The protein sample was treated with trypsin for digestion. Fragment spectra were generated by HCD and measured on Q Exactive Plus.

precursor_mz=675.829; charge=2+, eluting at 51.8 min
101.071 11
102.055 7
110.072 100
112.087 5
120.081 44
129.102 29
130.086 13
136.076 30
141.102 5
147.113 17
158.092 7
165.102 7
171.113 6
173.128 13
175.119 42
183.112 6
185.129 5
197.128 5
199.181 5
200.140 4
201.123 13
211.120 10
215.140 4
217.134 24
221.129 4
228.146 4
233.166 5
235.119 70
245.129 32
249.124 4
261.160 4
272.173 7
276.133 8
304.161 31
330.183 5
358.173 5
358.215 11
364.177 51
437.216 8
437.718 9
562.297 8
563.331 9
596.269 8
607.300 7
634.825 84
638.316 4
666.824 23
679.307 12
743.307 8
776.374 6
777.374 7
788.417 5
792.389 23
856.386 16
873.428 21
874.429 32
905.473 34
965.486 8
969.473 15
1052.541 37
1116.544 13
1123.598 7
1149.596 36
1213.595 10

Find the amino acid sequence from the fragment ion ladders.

For precursor m/z 675.829 and charge 2+: neutral mass 1349.643 Da.

From a start of water plus a proton (19.018), the y ions read from the C-terminal end:
y1 175.119: +156.101 = R
y2 304.161: +129.042 = E
y4 596.269: +292.108 = a gap that fits E + Y (order open)
y5 743.307: +147.038 = M(+15.99)
y6 856.386: +113.079 = L/I
y7 969.473: +113.087 = L/I
y8 1116.544: +147.071 = F
y9 1213.595: +97.051 = P
What remains between the final y ion and the whole peptide (MH+)? 137.06 = H

That gives HPFLLM(+15.99)[292.108 Da]ER; these steps do not settle the rest. I and L are not distinguished.

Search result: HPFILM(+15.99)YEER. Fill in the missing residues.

The gap of 292.108 is YE, calculated 292.106.
Calculated mass 1349.644 Da; observed 1349.643 Da.

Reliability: confident, 99%
Fragment ions: 175.119 -> y1+ | 304.161 -> y2+ | 596.269 -> y4+ | 743.307 -> y5+ | 856.386 -> y6+ | 969.473 -> y7+ | 1116.544 -> y8+ | 1213.595 -> y9+ | 607.300 -> y9++ | 235.119 -> b2+ | 158.092 -> y1-NH3+ | 679.307 -> y5-CH4SO+ | 792.389 -> y6-CH4SO+ | 905.473 -> y7-CH4SO+ | 1052.541 -> y8-CH4SO+ | 1149.596 -> y9-CH4SO+ | 364.177 -> b3-H2O+ | 666.824 -> p-H2O++ | 217.134 -> internal PF-CO | 233.166 -> internal FI-CO | 245.129 -> internal PF | 261.160 -> internal FI | 358.215 -> internal PFI | 102.055 -> immonium E | 110.072 -> immonium H | 112.087 -> immonium R-NH3 | 120.081 -> immonium F | 136.076 -> immonium Y